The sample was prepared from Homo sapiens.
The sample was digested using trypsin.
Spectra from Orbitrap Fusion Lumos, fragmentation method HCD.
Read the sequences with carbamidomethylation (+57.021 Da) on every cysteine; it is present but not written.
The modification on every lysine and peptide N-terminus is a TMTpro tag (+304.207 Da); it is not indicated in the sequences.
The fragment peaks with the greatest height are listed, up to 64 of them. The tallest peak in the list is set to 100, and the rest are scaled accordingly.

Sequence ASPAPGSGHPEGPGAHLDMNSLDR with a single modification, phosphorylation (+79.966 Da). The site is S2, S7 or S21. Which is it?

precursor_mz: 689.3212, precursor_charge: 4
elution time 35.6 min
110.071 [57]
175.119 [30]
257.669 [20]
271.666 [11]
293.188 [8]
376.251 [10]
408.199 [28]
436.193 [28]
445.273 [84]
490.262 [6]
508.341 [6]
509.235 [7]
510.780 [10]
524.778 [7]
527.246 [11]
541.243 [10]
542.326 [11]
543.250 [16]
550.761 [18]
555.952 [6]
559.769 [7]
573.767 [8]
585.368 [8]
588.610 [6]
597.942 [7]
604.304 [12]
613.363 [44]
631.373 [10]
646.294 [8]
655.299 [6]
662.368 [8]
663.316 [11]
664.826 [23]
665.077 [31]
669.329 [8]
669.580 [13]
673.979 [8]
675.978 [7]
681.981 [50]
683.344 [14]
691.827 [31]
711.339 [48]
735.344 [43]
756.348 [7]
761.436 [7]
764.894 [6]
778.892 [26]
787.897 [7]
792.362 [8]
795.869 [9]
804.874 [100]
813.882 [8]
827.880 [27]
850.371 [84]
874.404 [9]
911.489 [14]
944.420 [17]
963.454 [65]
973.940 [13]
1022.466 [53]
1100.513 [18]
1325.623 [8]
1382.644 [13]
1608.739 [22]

For y20+++ at 681.981, b4 at 711.339 and y20++ at 1022.466, S2 gives a match and placement on S7 gives none. Take y15++ at 804.874, y7 at 850.371 and y8 at 963.454: this evidence fits S2 and not S21. The modification is assigned to S2: AS[Phospho]PAPGSGHPEGPGAHLDMNSLDR.

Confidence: secure
Identified fragments: 110.071 imm H | 175.119 y1 | 376.251 b1 | 436.193 internal PGSGH | 445.273 b2-H3PO4 | 490.262 y4 | 509.235 internal PEGPGA | 524.778 b9-H3PO4++ | 542.326 b3-H3PO4 | 543.250 b2 | 550.761 y9++ | 573.767 b9++ | 597.942 b16+++ | 604.304 y5 | 613.363 b4-H3PO4 | 663.316 y12++ | 664.826 prec-H3PO4++++ | 665.077 prec-H3PO4++++ isotope | 673.979 b18+++ | 681.981 y20+++ | 683.344 a4 | 691.827 y13++ | 711.339 b4 | 735.344 y6 | 756.348 y14++ | 778.892 b15-H3PO4++ | 792.362 b14++ | 795.869 y15-H2O++ | 804.874 y15++ | 827.880 b15++ | 850.371 y7 | 911.489 b8-H3PO4 | 963.454 y8 | 973.940 y19++ | 1022.466 y20++ | 1100.513 y9 | 1325.623 y12 | 1382.644 y13 | 1608.739 y15